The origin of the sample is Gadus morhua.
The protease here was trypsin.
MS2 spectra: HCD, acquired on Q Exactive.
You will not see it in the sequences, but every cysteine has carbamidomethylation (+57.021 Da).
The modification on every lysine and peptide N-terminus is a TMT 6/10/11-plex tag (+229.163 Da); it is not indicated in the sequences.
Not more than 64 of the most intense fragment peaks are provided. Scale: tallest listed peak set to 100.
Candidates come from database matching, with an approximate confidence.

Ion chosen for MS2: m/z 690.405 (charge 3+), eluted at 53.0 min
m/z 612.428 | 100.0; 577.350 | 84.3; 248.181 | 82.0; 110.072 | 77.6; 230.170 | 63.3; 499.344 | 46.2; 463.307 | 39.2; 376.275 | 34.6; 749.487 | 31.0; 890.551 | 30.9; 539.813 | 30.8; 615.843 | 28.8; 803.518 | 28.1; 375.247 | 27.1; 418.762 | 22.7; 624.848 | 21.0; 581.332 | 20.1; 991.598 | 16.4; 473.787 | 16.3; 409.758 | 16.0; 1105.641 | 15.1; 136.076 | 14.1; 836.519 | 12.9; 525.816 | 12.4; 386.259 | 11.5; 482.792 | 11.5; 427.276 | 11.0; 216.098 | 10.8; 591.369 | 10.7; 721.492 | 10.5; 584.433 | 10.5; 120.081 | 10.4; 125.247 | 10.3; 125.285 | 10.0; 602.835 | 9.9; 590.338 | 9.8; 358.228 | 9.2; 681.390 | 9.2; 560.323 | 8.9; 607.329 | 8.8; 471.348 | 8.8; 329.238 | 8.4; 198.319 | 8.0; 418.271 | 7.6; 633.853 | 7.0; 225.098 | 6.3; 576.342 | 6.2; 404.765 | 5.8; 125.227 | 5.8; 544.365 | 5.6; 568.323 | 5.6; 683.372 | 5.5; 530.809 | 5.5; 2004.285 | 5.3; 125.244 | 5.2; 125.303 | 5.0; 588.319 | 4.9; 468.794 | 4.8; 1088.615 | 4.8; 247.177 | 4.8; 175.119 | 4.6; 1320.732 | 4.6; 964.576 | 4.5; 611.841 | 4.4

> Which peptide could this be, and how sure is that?
VGLLHSQNTSLLNSK - very likely

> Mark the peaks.
y(1) +K 376.275 | y(2) +S 463.307 | y(3) +N 577.350 | y(5) +LL 803.518 | y(6) +S 890.551 | y(7) +T 991.598 | y(8) +N 1105.641 | y(10) +SQ 1320.732 | b(1) +V 329.238 | b(2) +G 386.259 | b(3) +L 499.344 | b(4) +L 612.428 | b(5) +H 749.487 | b(5)(2+) 375.247 | b(6) +S 836.519 | b(6)(2+) 418.762 | b(7) +Q 964.576 | b(7)(2+) 482.792 | b(8)(2+) +N 539.813 | b(9)(2+) +T 590.338 | b(10)(2+) +S 633.853 | y(3)-17 560.323 | y(8)-17 1088.615 | b(6)-18(2+) 409.758 | b(7)-18(2+) 473.787 | b(8)-18(2+) 530.809 | b(9)-18(2+) 581.332 | b(10)-18(2+) 624.848 | b(11)-18(2+) 681.390 | a(3) 471.348 | a(4) 584.433 | a(5) 721.492 | int(SQ) 216.098 | int(HS) 225.098 | imm H 110.072 | cleaved tag 230.170

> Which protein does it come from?
Myosin heavy chain, fast skeletal muscle-like (LOC115542533, A0A8C4ZAB3), residues 1717 to 1731; number of other genes with the same peptide: 4.